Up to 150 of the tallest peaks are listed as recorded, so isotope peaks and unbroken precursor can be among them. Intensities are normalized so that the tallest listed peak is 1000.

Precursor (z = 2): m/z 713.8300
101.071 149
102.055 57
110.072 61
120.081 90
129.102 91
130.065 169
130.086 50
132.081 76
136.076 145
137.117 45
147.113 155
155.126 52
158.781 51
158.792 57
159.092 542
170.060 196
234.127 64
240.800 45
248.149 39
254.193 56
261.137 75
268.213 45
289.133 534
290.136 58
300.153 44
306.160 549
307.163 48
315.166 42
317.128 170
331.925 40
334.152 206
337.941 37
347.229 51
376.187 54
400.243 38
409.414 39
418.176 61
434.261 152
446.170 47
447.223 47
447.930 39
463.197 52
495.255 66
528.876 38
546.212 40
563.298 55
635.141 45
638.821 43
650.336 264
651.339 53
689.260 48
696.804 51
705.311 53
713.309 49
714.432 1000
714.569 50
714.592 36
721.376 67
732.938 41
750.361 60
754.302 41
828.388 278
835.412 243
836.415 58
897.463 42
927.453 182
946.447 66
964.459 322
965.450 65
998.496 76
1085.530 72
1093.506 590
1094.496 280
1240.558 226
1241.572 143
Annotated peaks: 147.113 = y1 +K, 347.229 = y3 +TV, 434.261 = y4 +S, 563.298 = y5 +Q(deam), 650.336 = y6 +S, 721.376 = y7 +A, 835.412 = y8 +N, 964.459 = y9 +E, 1093.506 = y10 +E, 1240.558 = y11 +F, 334.152 = b2 +WF, 463.197 = b3 +E, 129.102 = y1-H2O, 130.086 = y1-NH3, 946.447 = y9-H2O, 689.260 = b5-NH3, 306.160 = a2, 705.311 = parent-NH3^2, 102.055 = E immonium, 120.081 = F immonium, 159.092 = W immonium, 307.163 = a2 M+1, 651.339 = y6 M+1, 836.415 = y8 M+1, 1241.572 = y11 M+1
Putative IDs:
1) WFEENASQ(deam)STVK (0.99)
PTMs: deamidation on Q8
Monoisotopic mass: 1425.6412 Da
Precursor error: +3.0 ppm
Explained intensity: 45%
Protein: Interleukin enhancer-binding factor 2 (ILF2, Q12905)
Neutral mass: 1425.645 Da
Order not shown by the fragments: T10-V11

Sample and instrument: The material is from Homo sapiens. Proteins were subjected to digestion with trypsin. Frag. method: HCD.